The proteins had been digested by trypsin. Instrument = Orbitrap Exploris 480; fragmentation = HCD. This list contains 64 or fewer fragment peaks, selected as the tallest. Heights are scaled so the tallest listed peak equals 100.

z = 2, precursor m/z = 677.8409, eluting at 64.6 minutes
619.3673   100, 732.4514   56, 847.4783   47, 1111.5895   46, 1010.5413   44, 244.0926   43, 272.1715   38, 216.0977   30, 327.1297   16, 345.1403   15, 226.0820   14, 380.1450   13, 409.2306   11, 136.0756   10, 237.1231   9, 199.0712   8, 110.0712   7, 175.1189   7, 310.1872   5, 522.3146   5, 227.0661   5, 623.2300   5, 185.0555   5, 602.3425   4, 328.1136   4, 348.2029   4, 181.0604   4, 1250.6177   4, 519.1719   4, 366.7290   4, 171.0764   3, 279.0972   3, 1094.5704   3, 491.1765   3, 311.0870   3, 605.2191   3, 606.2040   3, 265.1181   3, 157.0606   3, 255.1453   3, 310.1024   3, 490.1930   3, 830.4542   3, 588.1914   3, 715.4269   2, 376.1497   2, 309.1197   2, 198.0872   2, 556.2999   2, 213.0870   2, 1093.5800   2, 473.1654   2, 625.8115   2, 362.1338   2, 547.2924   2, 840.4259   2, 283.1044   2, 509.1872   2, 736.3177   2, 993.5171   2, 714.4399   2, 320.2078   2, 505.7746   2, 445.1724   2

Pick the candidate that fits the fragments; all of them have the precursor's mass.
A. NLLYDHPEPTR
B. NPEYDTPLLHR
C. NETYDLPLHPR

The answer is C, NETYDLPLHPR. Matches among the b and y ions: 1 for A, 1 for B and 17 for C.

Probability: 99%
Fragment annotation:
175.1189 → y1
272.1715 → y2
409.2306 → y3
522.3146 → y4
619.3673 → y5
310.1872 → y5^2+
732.4514 → y6
366.7290 → y6^2+
847.4783 → y7
1010.5413 → y8
505.7746 → y8^2+
1111.5895 → y9
556.2999 → y9^2+
244.0926 → b2
345.1403 → b3
623.2300 → b5
736.3177 → b6
255.1453 → y2-17
602.3425 → y5-17
715.4269 → y6-17
830.4542 → y7-17
993.5171 → y8-17
1093.5800 → y9-18
1094.5704 → y9-17
547.2924 → y9-18^2+
226.0820 → b2-18
227.0661 → b2-17
327.1297 → b3-18
328.1136 → b3-17
490.1930 → b4-18
491.1765 → b4-17
605.2191 → b5-18
606.2040 → b5-17
216.0977 → a2
237.1231 → int TY-28
265.1181 → int TY
279.0972 → int YD
348.2029 → int PLH
362.1338 → int TYD-18
380.1450 → int TYD
509.1872 → int ETYD
110.0712 → immonium H
136.0756 → immonium Y